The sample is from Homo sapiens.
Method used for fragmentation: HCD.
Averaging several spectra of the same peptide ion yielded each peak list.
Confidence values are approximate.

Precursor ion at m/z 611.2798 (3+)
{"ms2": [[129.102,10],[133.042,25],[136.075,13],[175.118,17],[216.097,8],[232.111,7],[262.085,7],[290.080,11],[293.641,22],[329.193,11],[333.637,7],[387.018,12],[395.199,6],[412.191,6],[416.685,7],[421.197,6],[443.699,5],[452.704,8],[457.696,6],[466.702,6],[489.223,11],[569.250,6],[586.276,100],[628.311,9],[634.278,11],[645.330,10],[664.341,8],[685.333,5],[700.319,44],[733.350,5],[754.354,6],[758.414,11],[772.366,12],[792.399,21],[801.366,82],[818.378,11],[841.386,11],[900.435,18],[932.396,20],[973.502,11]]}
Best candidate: C(cam)EKPIGSC(cam)VTNPC(cam)GPR (99%)
Molecular formula: C73H122N24O25S3 | Monoisotopic mass: 1830.8175 Da | Bonds covered: 11 of 15 | Protein: Keratin, type I cuticular Ha3-II (KRT33B, Q14525) | Location: 378-393
Fragment ions: 175.118: y1; 329.193: y3; 489.223: y4; 586.276: y5; 293.641: y5 2+; 700.319: y6; 801.366: y7; 900.435: y8; 290.080: b2; 628.311: b5; 685.333: b6; 772.366: b7; 932.396: b8; 466.702: b8 2+; 569.250: y5-NH3; 754.354: b7-H2O; 457.696: b8-H2O 2+; 133.042: a1; 262.085: a2; 216.097: int TN